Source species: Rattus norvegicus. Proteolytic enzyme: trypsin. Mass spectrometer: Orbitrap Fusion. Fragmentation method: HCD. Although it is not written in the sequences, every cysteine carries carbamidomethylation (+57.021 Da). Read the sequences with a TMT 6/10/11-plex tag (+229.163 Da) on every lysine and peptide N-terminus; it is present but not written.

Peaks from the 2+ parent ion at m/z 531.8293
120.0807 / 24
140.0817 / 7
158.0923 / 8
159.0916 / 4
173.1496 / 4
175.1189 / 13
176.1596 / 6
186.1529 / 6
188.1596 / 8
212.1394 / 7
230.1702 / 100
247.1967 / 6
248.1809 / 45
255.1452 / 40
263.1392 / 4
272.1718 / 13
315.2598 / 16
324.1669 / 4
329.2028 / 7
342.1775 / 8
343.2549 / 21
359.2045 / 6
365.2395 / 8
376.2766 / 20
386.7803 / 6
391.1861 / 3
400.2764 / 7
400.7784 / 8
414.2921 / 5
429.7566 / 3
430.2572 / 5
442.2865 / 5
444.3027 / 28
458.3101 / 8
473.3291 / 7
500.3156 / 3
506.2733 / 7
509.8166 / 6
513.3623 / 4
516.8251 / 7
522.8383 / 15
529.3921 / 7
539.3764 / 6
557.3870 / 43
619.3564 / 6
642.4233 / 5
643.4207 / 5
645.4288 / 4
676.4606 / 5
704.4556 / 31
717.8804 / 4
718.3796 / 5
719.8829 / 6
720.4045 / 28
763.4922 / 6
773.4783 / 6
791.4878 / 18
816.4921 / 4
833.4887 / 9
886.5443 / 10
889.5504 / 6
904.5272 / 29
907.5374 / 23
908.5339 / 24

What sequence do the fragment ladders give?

In neutral form, the 2+ precursor at m/z 531.8293 has a mass of 1061.644 Da.

Stepping through the y ions from the C-terminus, beginning from water plus a proton (19.018):
y1 175.1189: +156.1011 = R
y2 272.1718: +97.0529 = P
y3 359.2045: +87.0327 = S
y4 506.2733: +147.0688 = F
y5 619.3564: +113.0831 = L/I
y6 720.4045: +101.0481 = T
Going from the last y ion to the whole peptide (MH+): 342.25 = L/I with the terminal +229.16

b series | from N-terminus | start H+ (1.007):
b1 343.2549: +342.2476 = L/I with the terminal +229.16
b2 444.3027: +101.0478 = T
b3 557.3870: +113.0843 = L/I
b4 704.4556: +147.0686 = F
b5 791.4878: +87.0322 = S
Delta mass, final b ion to full peptide (MH+ minus water): 253.15 = a gap consistent with P + R

Record: peptide ITLFSPR, matched; mass 1061.644 Da, calculated. Note that the steps do not separate L from I.

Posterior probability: 0.99
Peak assignments: y1 (175.1189), y2 (272.1718), y3 (359.2045), y4 (506.2733), y5 (619.3564), y6 (720.4045), b1 (343.2549), b2 (444.3027), b3 (557.3870), b4 (704.4556), b5 (791.4878), y1-17 (158.0923), y2-17 (255.1452), y3-17 (342.1775), b3-18 (539.3764), b5-18 (773.4783), a1 (315.2598), a3 (529.3921), a4 (676.4606), a5 (763.4922), immonium F (120.0807), cleaved tag (230.1702)